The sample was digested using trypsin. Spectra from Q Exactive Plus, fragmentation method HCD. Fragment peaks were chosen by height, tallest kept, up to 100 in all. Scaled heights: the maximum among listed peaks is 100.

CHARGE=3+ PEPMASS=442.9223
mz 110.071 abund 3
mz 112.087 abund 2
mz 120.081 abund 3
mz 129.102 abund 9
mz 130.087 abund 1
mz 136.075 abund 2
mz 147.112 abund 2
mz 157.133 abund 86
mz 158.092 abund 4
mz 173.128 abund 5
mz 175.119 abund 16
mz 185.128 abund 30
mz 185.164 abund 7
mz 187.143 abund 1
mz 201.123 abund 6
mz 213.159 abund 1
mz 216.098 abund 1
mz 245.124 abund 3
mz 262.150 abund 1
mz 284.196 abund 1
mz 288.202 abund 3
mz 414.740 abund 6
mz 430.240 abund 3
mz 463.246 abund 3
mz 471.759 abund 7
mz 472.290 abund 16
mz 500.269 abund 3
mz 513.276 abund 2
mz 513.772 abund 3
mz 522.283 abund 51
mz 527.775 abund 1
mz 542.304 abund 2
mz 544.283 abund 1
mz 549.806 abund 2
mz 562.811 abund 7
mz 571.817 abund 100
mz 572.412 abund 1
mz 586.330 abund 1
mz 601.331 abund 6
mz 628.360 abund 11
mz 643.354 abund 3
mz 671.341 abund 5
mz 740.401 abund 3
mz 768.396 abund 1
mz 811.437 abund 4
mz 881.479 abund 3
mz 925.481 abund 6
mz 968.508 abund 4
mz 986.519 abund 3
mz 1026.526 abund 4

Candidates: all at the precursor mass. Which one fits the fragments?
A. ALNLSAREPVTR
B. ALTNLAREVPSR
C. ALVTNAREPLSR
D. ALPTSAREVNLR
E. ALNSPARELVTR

Choice C, ALVTNAREPLSR. For the b and y ions, the match counts are 7 for A, 5 for B, 11 for C, 5 for D and 4 for E.

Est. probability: 0.99
Peaks accounted for: [(112.087, "imm. R-NH3"), (157.133, "a2"), (158.092, "y1-NH3"), (173.128, "internal VT-CO"), (175.119, "y1"), (185.128, "b2"), (185.164, "internal LV-CO"), (201.123, "internal VT"), (213.159, "internal LV"), (216.098, "internal TN"), (245.124, "y2-NH3"), (262.150, "y2"), (284.196, "b3"), (414.740, "y7(2+)"), (463.246, "y8-NH3(2+)"), (471.759, "y8(2+)"), (472.290, "y4"), (513.276, "y9-H2O(2+)"), (513.772, "y9-NH3(2+)"), (522.283, "y9(2+)"), (562.811, "y10-H2O(2+)"), (571.817, "y10(2+)"), (601.331, "y5"), (628.360, "y11(2+)"), (740.401, "y6-NH3"), (811.437, "y7-NH3"), (925.481, "y8-NH3"), (1026.526, "y9-NH3")]